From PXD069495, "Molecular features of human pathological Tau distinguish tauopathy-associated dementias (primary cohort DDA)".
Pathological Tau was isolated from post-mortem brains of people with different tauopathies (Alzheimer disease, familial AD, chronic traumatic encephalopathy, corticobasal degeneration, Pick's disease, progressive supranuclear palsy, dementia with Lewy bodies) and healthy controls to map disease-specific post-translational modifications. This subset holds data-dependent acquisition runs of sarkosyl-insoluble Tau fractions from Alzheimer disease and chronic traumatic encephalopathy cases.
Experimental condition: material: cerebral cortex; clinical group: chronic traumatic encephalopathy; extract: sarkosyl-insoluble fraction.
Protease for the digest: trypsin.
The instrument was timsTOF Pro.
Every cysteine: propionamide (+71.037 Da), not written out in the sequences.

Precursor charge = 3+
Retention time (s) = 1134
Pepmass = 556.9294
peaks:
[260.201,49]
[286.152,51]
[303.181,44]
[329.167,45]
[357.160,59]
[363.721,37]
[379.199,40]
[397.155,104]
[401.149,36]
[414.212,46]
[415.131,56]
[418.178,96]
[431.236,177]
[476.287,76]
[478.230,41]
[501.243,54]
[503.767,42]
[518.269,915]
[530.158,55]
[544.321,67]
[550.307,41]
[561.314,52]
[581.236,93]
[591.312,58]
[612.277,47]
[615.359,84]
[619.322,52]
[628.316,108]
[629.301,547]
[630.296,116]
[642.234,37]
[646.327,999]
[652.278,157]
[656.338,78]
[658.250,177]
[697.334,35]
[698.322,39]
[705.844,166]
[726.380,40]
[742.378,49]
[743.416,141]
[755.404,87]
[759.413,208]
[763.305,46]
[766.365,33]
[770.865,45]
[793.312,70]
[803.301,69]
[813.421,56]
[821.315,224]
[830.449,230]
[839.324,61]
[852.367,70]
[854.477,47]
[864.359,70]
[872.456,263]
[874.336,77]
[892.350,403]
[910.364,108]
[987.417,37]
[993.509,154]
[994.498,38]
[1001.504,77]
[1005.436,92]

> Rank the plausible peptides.
EECDKYALQSQQR
Probability: 99%

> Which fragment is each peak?
y2 (303.181) | y3 (431.236) | y4 (518.269) | y5 (646.327) | y6 (759.413) | y7 (830.449) | y8 (993.509) | y9 2+ (561.314) | y11 2+ (705.844) | b6 (839.324) | b7 (910.364) | y2-NH3 (286.152) | y3-NH3 (414.212) | y4-NH3 (501.243) | y5-H2O (628.316) | y5-NH3 (629.301) | y6-NH3 (742.378) | y7-NH3 (813.421) | y11-NH3 2+ (697.334) | b3-H2O (415.131) | b4-H2O (530.158) | b5-H2O (658.250) | b6-H2O (821.315) | b7-H2O (892.350) | b8-H2O (1005.436) | CDK internal (418.178) | KYAL internal (476.287) | DKYA internal (478.230) | CDKY internal (581.236)

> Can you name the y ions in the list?
y2, y3, y4, y5, y6, y7, y8, y9 and y11.

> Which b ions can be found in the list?
b6 and b7.

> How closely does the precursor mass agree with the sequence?
Referenced to the computed m/z of 556.9264, the error is +5.4 ppm.

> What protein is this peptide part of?
3-ketoacyl-CoA thiolase, mitochondrial (ACAA2, P42765), residues 177 to 189.